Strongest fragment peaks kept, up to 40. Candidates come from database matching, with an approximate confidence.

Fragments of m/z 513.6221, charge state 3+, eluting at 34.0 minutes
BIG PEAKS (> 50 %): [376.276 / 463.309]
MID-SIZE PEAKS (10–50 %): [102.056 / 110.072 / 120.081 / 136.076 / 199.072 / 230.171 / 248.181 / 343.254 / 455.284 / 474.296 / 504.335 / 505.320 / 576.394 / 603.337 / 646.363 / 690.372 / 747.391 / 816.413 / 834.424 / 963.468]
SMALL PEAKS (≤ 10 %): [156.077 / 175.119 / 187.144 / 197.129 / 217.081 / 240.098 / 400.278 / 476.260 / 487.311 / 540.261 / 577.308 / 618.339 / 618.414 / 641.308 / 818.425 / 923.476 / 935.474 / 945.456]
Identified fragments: 102.056 [immonium E] | 199.072 [internal ES-H2O] | 217.081 [internal ES] | 230.171 [whole tag] | 343.254 [b1] | 376.276 [y1] | 463.309 [y2] | 474.296 [b2] | 576.394 [y3] | 603.337 [b3] | 690.372 [b4] | 747.391 [b5] | 816.413 [b6-H2O] | 834.424 [b6] | 935.474 [a7] | 945.456 [b7-H2O] | 963.468 [b7]
Ranked matches:
#1 (tmt)-IMESGSELSK(tmt) [99%]
Modifications: a TMT 6/10/11-plex tag on the N-terminus and a TMT 6/10/11-plex tag on K10; Molecular formula: C60[13C]8H117N13[15N]2O22S; Theoretical neutral mass: 1537.8427 Da; Precursor error: +1.1 ppm; Share of listed intensity explained: 62%; Cleavages seen: 9 of 9; From protein: CCR4-NOT transcription complex subunit 9 (Cnot9, Q5PQL2); Protein's organism: Rattus norvegicus; Observed mass: 1537.844 Da

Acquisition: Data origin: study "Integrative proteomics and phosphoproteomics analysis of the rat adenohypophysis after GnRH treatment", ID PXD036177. Species: Rattus norvegicus. Recorded for this sample: material: adenohypophysis; multiplexed conditions: negative control and GnRH (gonadorelin) treated. The enzyme used for digestion was trypsin. The instrument in this experiment was Q Exactive HF; ions were fragmented by HCD.